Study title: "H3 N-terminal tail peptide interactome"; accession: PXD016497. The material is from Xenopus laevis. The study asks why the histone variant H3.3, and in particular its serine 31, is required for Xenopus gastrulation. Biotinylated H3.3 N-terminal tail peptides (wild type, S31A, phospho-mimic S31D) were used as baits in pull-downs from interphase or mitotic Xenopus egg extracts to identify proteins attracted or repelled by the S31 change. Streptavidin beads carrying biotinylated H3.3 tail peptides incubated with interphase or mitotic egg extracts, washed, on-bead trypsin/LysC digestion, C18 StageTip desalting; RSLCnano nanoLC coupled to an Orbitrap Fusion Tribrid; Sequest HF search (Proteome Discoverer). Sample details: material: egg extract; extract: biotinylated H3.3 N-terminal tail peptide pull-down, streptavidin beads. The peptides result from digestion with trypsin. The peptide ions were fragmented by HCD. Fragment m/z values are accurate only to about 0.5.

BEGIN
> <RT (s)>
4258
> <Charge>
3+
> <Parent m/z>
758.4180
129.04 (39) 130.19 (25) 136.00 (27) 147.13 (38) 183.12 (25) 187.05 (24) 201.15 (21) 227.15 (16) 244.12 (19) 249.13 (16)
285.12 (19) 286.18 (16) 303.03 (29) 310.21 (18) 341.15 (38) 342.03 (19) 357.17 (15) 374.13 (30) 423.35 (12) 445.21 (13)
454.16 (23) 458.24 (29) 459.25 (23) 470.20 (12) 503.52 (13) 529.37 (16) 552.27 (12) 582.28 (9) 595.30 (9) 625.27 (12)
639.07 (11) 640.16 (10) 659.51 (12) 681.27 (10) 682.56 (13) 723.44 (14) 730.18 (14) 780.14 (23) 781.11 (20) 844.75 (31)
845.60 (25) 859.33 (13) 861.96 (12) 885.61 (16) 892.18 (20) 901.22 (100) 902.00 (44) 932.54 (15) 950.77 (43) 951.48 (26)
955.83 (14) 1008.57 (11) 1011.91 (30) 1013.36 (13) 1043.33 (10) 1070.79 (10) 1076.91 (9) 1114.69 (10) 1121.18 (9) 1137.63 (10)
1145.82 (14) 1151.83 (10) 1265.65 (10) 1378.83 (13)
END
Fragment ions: 147.13 y1 +K, 310.21 y2 +Y, 423.35 y3 +L, 552.27 y4 +E, 932.54 y8, 659.51 y11(2+) +TQR, 723.44 y12(2+) +Q, 780.14 y13(2+) +L, 844.75 y14(2+) +E, 901.22 y15(2+) +I, 950.77 y16(2+) +V, 1043.33 y18(2+) +NA, 303.03 b3 +GMN, 374.13 b4 +A, 529.37 b10(2+), 861.96 b16(2+), 129.04 y1-H2O, 892.18 y15-H2O(2+), 285.12 b3-H2O, 357.17 b4-NH3, 445.21 a5, 136.00 imm. Y
Assignment: GMNAVIELQTQRPIAVELYK (99%)
Mods: none
Precursor error: +3.2 ppm
Matched intensity: 43%
Backbone bonds with an ion: 14 of 19
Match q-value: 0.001
Source protein: HBS1-like protein (hbs1l.L, Q6GNS6)
Position in protein: 632-651
Organism: Xenopus laevis
Neutral mass: 2272.232 Da
Order not shown by the fragments: G1-M2, Q11-R12, P13-V16